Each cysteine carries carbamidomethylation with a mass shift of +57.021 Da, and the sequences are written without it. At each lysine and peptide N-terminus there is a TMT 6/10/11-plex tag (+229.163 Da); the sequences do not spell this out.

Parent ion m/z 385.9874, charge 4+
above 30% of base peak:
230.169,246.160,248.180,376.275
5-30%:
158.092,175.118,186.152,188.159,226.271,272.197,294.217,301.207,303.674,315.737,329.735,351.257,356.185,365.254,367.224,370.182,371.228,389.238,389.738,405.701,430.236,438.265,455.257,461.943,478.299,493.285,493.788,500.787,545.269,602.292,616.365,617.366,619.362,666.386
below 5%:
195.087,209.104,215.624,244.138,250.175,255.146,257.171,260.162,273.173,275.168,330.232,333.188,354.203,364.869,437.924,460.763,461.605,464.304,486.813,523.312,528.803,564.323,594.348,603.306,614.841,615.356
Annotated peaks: [(230.17, "intact tag"), (175.12, "y1"), (430.24, "y4"), (365.25, "b3^2"), (329.74, "b2^2"), (478.30, "b5^2"), (301.21, "b1"), (158.09, "y1-17"), (333.19, "y3"), (215.62, "y4^2")]
Ranking:
1. AKAPERPGTR | good
Modifications: only the fixed ones; Calculated monoisotopic mass: 1539.9251 Da; Precursor error: -3.0 ppm; Bond coverage: 7 of 9; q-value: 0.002; Protein match: Helicase SRCAP (SRCAP, Q6ZRS2); Residues the ladder does not order: P4-E5, G8-T9

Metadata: Taxon: Homo sapiens. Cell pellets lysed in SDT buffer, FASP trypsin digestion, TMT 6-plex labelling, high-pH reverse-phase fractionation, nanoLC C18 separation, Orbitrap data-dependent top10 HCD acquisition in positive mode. Sample details: strain: SaOS-2; material: osteosarcoma cells; tmt mix: MST4 overexpression and empty vector control, three replicates each. Protein digestion was performed with trypsin. Mass spectrometer: Orbitrap Fusion. Fragmentation method: HCD.